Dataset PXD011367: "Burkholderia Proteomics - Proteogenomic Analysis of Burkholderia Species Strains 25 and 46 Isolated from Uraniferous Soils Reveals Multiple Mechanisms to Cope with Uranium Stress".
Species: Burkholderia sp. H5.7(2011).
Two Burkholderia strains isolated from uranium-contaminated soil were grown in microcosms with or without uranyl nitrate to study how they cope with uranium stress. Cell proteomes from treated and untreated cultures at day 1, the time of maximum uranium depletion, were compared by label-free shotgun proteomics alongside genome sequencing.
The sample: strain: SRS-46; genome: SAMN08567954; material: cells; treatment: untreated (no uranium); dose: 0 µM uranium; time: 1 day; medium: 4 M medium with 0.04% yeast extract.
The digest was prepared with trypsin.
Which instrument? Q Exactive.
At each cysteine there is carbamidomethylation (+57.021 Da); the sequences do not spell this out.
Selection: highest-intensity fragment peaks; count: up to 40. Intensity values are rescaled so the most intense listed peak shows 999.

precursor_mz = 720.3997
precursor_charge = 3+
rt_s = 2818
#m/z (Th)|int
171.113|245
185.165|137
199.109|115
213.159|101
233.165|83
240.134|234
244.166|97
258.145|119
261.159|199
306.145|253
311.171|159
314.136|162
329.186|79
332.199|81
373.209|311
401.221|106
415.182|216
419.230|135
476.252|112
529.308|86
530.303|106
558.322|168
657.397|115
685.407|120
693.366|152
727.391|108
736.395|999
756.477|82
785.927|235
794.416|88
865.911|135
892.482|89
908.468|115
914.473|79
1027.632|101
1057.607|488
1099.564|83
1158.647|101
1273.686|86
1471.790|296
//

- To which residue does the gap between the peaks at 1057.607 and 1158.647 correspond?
  The match is threonine (T): gap 101.040, residue mass 101.048.

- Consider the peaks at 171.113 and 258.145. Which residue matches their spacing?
  The two peaks differ by 87.032; this matches serine (S), residue mass 87.032.

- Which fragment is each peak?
  y3 at 373.209; y5 at 558.322; y6 at 657.397; y10 at 1057.607; y10(2+) at 529.308; y11 at 1158.647; y12 at 1273.686; y14 at 1471.790; y14(2+) at 736.395; y15(2+) at 785.927; b2 at 171.113; b3 at 258.145; b4 at 329.186; b5 at 476.252; y14-H2O(2+) at 727.391; b3-H2O at 240.134; b4-H2O at 311.171; int. LV-CO at 185.165; int. PT at 199.109; int. LV at 213.159; int. FL-CO at 233.165; int. FL at 261.159; int. SAF at 306.145; int. PTD at 314.136; int. AFL at 332.199; int. PGFV at 401.221; int. PTDT at 415.182; int. ISAF at 419.230

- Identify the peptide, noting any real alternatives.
  GISAFLVPTDTPGFVVGKPEK - confident, 99%

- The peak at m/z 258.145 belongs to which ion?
  m/z 258.145 = b3; the first 3 residues (GIS), charge 1+.

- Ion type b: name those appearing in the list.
  b2, b3, b4 and b5.